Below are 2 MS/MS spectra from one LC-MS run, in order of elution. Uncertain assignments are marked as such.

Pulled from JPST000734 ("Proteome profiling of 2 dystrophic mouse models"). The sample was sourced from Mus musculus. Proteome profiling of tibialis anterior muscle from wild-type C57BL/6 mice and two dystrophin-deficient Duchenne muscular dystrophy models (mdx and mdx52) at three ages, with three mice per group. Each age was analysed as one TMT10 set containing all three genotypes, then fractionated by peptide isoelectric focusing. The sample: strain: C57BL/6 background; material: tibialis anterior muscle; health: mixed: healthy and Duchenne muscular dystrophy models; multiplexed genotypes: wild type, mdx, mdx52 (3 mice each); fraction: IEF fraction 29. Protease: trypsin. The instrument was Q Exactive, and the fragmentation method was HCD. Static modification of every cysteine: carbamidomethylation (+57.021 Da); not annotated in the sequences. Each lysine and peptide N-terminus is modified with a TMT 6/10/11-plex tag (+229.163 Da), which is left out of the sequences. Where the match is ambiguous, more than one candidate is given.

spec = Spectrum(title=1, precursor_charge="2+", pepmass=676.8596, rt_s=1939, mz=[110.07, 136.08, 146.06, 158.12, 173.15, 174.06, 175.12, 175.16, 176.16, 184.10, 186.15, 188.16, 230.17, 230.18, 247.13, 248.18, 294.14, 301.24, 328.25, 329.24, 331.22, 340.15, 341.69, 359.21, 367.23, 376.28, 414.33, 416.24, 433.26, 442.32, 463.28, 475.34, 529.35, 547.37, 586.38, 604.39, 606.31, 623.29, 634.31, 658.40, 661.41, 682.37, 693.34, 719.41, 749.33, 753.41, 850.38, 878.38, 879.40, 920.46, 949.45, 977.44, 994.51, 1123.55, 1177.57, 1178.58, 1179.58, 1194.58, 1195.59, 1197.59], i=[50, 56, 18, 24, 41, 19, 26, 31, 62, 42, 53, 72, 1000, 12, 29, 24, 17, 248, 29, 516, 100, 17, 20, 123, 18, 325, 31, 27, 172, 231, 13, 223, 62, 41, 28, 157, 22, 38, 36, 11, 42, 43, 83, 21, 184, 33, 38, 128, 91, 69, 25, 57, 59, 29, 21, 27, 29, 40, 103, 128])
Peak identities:
230.17 intact tag
376.28 y1
475.34 y2
749.33 b4
604.39 y3
878.38 b5
359.21 b1
331.22 a1
994.51 y6
977.44 b6
850.38 a5
586.38 y3-H2O
949.45 a6
Potential peptides: {"EEM[Oxidation]NEVK": "possible"}
Observed mass: 1351.705 Da

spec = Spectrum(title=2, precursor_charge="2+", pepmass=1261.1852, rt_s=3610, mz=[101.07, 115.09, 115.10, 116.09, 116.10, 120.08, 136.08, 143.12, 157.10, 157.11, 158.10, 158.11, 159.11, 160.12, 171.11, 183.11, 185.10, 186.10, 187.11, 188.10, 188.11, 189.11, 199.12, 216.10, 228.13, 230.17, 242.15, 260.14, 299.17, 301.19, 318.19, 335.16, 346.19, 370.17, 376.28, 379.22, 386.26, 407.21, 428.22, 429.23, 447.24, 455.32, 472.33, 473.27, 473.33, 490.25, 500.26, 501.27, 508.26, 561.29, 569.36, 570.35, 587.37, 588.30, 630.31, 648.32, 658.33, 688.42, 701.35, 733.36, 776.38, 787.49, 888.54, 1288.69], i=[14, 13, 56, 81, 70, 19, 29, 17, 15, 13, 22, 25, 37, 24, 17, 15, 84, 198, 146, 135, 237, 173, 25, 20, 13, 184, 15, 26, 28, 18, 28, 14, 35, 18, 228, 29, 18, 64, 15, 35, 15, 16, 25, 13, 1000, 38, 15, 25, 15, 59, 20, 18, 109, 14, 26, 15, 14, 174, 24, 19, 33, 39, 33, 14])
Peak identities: nothing assigned
Potential peptides: no reliable match
Observed mass: 2520.356 Da